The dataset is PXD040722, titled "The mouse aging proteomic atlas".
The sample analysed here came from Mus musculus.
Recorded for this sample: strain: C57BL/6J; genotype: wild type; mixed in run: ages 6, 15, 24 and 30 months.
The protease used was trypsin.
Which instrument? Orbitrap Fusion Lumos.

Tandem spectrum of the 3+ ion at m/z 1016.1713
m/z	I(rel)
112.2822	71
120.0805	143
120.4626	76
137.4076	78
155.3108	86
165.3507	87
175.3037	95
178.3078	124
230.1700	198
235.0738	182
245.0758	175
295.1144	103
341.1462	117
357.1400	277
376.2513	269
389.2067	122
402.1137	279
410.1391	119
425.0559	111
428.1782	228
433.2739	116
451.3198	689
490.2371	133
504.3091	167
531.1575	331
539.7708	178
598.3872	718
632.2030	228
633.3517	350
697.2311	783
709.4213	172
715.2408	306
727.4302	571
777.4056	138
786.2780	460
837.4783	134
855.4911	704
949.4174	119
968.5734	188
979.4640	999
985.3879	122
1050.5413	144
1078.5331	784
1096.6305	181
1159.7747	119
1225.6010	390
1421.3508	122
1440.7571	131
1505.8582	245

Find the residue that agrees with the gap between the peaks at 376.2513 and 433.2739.
The two peaks differ by 57.0226; this matches glycine (G), residue mass 57.0215.

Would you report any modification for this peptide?
Yes, the peptide carries a TMTpro tag on the N-terminus, deamidation on N8, oxidation on M12 and a TMTpro tag on K22.

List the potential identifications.
#1 (tmtpro)-AGAEGSSN(deam)VFSM(ox)FDQTQIQEFK(tmtpro): 98%

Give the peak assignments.
Imm-F at 120.0805; internal SM(ox) at 235.0738; b1 at 376.2513; internal M(ox)FD at 410.1391; b2 at 433.2739; y1 at 451.3198; b3 at 504.3091; y2 at 598.3872; b4 at 633.3517; y3-H2O at 709.4213; y3 at 727.4302; b6 at 777.4056; y4-H2O at 837.4783; y4 at 855.4911; y5 at 968.5734; b8 at 979.4640; a9 at 1050.5413; b9 at 1078.5331; y6 at 1096.6305; b10 at 1225.6010; y9 at 1440.7571

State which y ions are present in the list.
y1, y2, y3, y4, y5, y6 and y9.

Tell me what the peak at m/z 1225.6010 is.
The ion at m/z 1225.6010 is b10, corresponding to the first 10 residues (AGAEGSSNVF), charge 1+.

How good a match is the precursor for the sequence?
The theoretical value, m/z 1016.1702, yields a relative error of +1.1 ppm.

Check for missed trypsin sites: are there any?
No, none.